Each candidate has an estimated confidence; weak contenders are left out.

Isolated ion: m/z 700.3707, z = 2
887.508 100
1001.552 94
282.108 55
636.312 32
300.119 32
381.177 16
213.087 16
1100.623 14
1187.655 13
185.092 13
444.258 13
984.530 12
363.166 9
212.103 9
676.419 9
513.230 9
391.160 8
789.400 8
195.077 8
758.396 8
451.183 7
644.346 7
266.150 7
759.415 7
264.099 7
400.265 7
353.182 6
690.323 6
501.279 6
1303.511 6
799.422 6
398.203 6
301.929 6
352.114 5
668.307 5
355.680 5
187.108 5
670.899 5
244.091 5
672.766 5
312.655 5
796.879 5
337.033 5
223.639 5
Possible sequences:
1) DPSVNPNYIRPK [99%]
Calculated monoisotopic mass: 1398.7256 Da | Mass error: +0.9 ppm | Explained intensity: 72% | Backbone bonds with an ion: 6 of 11 | Source protein: Adenylylsulfate reductase, alpha subunit (apsA, Q8KE27)
Labelled peaks: 185.092 = a(2) | 187.108 = internal SV | 195.077 = b(2)-H2O | 212.103 = internal NP | 213.087 = b(2) | 282.108 = b(3)-H2O | 300.119 = b(3) | 381.177 = b(4)-H2O | 398.203 = internal PSVN | 400.265 = y(3) | 444.258 = y(7)^2+ | 501.279 = y(8)^2+ | 513.230 = b(5) | 644.346 = internal PNYIR | 676.419 = y(5) | 887.508 = y(7) | 984.530 = y(8)-NH3 | 1001.552 = y(8) | 1100.623 = y(9) | 1187.655 = y(10)

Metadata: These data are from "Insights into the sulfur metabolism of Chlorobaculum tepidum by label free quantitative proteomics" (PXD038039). This one is from Chlorobaculum tepidum TLS. Recorded for this sample: material: whole cell lysate; time: 40 hours post incubation. Digestion was done with trypsin. The data were collected using HCD fragmentation.